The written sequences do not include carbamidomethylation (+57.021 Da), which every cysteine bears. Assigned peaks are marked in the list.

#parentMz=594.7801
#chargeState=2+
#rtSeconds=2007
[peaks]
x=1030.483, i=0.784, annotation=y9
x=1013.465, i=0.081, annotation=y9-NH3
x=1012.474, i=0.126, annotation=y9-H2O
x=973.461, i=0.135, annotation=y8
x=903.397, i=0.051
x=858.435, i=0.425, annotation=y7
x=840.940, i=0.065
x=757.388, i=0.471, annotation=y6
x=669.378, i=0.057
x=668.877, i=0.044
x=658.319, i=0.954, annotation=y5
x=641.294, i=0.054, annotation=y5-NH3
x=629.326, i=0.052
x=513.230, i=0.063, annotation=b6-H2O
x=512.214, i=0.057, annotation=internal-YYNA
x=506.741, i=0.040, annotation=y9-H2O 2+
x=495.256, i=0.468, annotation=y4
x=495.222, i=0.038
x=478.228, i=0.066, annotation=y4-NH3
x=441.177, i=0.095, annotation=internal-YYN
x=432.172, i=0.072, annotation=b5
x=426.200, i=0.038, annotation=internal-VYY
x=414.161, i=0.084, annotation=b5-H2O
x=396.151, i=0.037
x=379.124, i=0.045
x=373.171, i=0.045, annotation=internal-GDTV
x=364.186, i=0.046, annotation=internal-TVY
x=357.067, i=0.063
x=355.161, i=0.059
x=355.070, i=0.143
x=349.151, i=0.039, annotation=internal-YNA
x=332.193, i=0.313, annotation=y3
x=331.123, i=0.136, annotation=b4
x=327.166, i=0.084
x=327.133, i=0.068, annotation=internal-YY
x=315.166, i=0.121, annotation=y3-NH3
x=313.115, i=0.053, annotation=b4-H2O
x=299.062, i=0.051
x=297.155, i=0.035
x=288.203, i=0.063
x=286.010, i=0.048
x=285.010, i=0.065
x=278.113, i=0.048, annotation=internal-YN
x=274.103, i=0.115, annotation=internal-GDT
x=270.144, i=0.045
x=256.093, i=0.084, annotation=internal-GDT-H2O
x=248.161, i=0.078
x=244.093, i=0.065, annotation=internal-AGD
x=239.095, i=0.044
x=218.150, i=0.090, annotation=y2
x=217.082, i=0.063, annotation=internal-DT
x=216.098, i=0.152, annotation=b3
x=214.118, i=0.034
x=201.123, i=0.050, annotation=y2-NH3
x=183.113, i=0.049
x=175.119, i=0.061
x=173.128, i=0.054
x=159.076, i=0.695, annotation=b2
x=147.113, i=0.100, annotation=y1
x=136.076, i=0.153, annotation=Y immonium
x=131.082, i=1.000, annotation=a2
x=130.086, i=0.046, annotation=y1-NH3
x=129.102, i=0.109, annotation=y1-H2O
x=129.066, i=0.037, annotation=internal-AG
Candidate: SAGDTVYYNAK (prob. 0.99)
Bonds covered: 9 of 10; Order not shown by the fragments: S1-A2

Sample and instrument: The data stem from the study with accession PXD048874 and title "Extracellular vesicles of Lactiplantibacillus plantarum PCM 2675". Experimental condition: organism: Lactiplantibacillus plantarum; strain: PCM 2675; material: extracellular vesicles; medium: MRS agar. Digest: trypsin. MS used: Q Exactive HF.